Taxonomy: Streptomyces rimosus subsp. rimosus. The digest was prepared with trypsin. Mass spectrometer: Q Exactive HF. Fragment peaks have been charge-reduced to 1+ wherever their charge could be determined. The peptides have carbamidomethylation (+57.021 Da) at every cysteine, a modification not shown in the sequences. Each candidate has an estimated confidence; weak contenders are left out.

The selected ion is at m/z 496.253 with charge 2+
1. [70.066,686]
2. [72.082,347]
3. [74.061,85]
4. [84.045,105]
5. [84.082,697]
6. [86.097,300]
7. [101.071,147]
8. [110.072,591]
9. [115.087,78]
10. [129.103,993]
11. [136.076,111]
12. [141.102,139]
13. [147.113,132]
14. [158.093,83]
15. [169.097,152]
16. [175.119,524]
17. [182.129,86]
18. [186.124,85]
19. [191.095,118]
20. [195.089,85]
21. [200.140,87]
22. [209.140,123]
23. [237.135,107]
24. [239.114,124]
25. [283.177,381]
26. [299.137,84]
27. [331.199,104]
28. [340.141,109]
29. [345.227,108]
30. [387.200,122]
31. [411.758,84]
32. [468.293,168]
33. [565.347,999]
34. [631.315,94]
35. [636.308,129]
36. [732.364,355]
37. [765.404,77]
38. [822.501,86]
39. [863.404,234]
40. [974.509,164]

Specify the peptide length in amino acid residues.
10 residues in total.

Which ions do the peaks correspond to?
175.119 y1+, 345.227 y3+, 631.315 y7+, 732.364 y8+, 863.404 y9+, 158.093 y1-NH3+, 74.061 imm(T), 84.082 imm(K-NH3), 86.097 imm(L/I)

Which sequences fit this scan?
KMTGGGDGLR
Estimated probability: 99%

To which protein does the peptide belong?
AIM24 family protein (SRIMR7_12390, A0ABY3YY18), residues 24 to 33.

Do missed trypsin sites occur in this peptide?
The chain stayed uncut after K1, which makes 1.